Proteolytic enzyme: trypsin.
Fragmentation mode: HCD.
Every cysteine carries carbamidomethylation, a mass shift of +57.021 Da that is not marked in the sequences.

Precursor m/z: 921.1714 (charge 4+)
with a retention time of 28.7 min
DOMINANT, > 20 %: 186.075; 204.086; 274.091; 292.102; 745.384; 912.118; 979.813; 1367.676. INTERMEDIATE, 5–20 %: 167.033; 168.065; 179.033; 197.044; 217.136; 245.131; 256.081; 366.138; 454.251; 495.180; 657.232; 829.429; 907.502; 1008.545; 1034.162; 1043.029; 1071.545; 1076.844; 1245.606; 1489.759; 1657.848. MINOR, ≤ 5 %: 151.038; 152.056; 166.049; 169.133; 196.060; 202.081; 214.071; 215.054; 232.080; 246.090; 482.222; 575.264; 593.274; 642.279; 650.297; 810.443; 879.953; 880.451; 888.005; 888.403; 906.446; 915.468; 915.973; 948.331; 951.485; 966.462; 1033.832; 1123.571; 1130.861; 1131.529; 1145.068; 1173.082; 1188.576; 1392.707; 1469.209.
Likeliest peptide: none found
Neutral mass: 3680.656 Da